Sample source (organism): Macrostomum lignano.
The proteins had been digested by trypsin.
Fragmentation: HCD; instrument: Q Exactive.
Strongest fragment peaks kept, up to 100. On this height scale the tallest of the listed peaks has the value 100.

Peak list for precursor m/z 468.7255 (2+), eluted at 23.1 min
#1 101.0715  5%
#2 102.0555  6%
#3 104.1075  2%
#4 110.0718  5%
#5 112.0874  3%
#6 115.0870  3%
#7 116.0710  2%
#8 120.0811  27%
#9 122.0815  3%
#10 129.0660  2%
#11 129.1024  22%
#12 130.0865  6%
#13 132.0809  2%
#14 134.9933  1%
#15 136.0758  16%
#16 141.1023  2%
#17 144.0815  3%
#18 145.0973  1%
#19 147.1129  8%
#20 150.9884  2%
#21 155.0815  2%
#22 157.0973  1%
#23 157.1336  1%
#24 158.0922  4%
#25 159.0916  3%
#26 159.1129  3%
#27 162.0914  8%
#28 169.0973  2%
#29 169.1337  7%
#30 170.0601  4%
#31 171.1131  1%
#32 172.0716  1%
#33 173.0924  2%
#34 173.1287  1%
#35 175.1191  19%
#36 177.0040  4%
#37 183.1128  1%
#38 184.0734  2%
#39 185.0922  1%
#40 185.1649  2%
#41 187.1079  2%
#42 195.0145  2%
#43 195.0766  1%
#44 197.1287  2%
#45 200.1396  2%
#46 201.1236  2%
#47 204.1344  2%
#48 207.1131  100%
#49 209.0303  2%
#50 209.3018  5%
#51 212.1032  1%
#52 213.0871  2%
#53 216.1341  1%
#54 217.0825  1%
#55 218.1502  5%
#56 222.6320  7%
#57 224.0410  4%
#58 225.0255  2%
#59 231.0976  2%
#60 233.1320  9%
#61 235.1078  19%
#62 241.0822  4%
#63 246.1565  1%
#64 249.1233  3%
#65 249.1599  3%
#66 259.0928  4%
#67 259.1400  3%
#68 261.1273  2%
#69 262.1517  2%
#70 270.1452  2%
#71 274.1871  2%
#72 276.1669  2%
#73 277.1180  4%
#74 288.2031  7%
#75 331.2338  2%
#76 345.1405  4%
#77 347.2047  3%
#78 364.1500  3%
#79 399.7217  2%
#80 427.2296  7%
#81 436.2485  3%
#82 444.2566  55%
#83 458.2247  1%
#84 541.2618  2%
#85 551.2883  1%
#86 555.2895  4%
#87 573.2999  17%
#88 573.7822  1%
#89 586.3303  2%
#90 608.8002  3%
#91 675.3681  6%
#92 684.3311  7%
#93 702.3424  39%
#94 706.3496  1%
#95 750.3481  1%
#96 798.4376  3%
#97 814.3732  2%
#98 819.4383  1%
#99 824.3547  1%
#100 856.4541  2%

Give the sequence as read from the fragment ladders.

Taking the precursor at m/z 468.7255 with its charge of 2+, we get a neutral mass of 935.436 Da.

y ions: C-terminus first, starting mass water plus a proton (19.018):
y1 175.1191: +156.1013 = R
y2 276.1669: +101.0478 = T
y3 347.2047: +71.0378 = A
y4 444.2566: +97.0519 = P
y5 573.2999: +129.0433 = E
y6 702.3424: +129.0425 = E
Spacing between the final y ion and MH+: 234.10 = a gap that could be A + Y, or F + S, or H + P

The b ladder begins at 1.007 (a proton) and is read from the N-terminus:
b2 235.1078: +234.1005 = a gap that could be A + Y, or F + S, or H + P
b3 364.1500: +129.0422 = E

So far the sequence reads {234.1005}EEPATR, with masses in place of the unread parts.

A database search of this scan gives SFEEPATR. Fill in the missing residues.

SF accounts for the 234.1005 gap (calc. 234.100).
Total: 935.435 Da calculated, 935.436 Da from the precursor.

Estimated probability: 99%
Fragment assignments: 102.0555 is imm E, 112.0874 is imm R-NH3, 120.0811 is imm F, 141.1023 is internal PA-CO, 145.0973 is internal AT-CO, 155.0815 is internal AT-H2O, 158.0922 is y1-NH3, 169.0973 is internal PA, 173.0924 is internal AT, 175.1191 is y1, 207.1131 is a2, 222.6320 is y4^2, 231.0976 is internal EE-CO, 235.1078 is b2, 241.0822 is internal EE-H2O, 249.1233 is internal FE-CO, 259.0928 is internal EE, 259.1400 is y2-NH3, 270.1452 is internal PAT, 276.1669 is y2, 277.1180 is internal FE, 347.2047 is y3, 364.1500 is b3, 427.2296 is y4-NH3, 444.2566 is y4, 555.2895 is y5-H2O, 573.2999 is y5, 684.3311 is y6-H2O, 702.3424 is y6